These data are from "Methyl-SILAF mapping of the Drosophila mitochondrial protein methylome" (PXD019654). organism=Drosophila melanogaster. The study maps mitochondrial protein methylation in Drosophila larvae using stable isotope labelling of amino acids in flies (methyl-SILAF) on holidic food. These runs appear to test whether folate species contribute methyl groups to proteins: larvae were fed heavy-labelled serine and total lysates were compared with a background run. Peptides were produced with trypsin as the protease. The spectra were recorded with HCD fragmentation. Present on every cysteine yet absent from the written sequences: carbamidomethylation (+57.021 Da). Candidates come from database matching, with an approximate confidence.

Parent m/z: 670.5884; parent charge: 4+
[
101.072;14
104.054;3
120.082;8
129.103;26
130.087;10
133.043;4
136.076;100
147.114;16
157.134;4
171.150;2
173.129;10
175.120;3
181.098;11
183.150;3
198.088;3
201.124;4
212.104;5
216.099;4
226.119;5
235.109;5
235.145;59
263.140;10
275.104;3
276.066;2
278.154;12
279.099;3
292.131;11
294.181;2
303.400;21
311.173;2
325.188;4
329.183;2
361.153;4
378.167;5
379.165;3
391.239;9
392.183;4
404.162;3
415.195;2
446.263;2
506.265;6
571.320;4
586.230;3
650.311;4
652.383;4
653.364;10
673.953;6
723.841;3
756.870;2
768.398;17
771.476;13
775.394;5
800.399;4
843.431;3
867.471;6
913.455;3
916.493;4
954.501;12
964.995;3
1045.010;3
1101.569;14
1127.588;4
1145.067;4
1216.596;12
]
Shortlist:
  VYQSLCDKGLGNKDFSVVYDLMK | confident, 99%
PTMs: only the fixed ones | Formula: C119H187N29O37S2 | Theoretical neutral mass: 2678.3084 Da | Precursor error: +6.0 ppm | Backbone bonds with an ion: 13 of 22 | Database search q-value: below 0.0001 | Observed mass: 2678.324 Da | Order not shown by the fragments: V1-Y2, Q3-L5, D7-K8, G9-K13, V18-Y19
What each peak is: immonium Q at 101.072; immonium M at 104.054; immonium F at 120.082; y1-H2O at 129.103; y1-NH3 at 130.087; immonium C(cam) at 133.043; immonium Y at 136.076; y1 at 147.114; internal SL-CO at 173.129; internal QS-H2O at 198.088; internal SL at 201.124; internal QS at 216.099; internal FS at 235.109; a2 at 235.145; b2 at 263.140; internal CD at 276.066; y2 at 278.154; internal YD at 279.099; internal YQ at 292.131; internal QSL-H2O at 311.173; internal QSL at 329.183; internal SLC at 361.153; internal VYD at 378.167; internal YQS at 379.165; y3 at 391.239; internal YDL at 392.183; internal CDK at 404.162; internal GNKD at 415.195; y4 at 506.265; y6 at 768.398; y15++ at 843.431; y7 at 867.471; y8 at 954.501; y17++ at 964.995; y18++ at 1045.010; y9 at 1101.569; y10 at 1216.596